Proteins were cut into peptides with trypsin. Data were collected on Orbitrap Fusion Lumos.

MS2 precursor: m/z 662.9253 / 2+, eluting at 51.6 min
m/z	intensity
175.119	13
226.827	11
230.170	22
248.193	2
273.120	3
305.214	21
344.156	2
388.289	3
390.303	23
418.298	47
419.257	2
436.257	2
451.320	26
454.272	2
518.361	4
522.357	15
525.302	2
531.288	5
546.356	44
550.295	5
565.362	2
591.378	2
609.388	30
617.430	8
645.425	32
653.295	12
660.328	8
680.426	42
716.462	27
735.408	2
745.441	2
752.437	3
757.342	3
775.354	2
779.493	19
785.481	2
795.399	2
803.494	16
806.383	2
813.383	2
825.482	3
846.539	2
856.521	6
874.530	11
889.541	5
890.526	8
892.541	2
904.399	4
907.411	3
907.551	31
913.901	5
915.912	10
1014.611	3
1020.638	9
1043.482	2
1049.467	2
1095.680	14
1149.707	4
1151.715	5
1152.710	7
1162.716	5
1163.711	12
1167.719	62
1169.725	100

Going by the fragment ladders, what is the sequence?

Neutral mass 1323.836 Da (precursor m/z 662.9253, 2+).

y ions in order from the C-terminus, measured from water plus a proton (19.018):
y1 451.320: +432.302 = K(+304.21)
y2 522.357: +71.037 = A
y3 609.388: +87.031 = S
y4 680.426: +71.038 = A
y5 779.493: +99.067 = V
y6 907.551: +128.058 = Q
Remaining mass between the last y ion and MH+: 417.29 = L/I with the terminal +304.21

With a proton (1.007) as the starting point, the b ladder from the N-terminus reads:
b1 418.298: +417.291 = L/I with the terminal +304.21
b2 546.356: +128.058 = Q
b3 645.425: +99.069 = V
b4 716.462: +71.037 = A
b5 803.494: +87.032 = S
b6 874.530: +71.036 = A
Last b ion to whole peptide (MH+, less water): 432.30 = K(+304.21)

matched_peptide = [TMTpro]-IQVASAK[TMTpro]; calculated_mass = 1323.837 Da. The steps do not tell L from I, so the letters chosen there are not shown by the ladders.

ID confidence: 99%
Ions assigned: 451.320 (y1); 522.357 (y2); 609.388 (y3); 680.426 (y4); 779.493 (y5); 907.551 (y6); 418.298 (b1); 546.356 (b2); 645.425 (b3); 716.462 (b4); 803.494 (b5); 874.530 (b6); 591.378 (y3-H2O); 889.541 (y6-H2O); 890.526 (y6-NH3); 785.481 (b5-H2O); 856.521 (b6-H2O); 390.303 (a1); 518.361 (a2); 617.430 (a3); 846.539 (a6); 305.214 (whole tag)
Further peaks fit a co-eluting peptide: [TMTpro]-NFDNMREDEGLADR, 3+, precursor 662.65. Ions: 175.119 (y1); 531.288 (y5); 660.328 (y6); 775.354 (y7); 795.399 (b4); 904.399 (y8)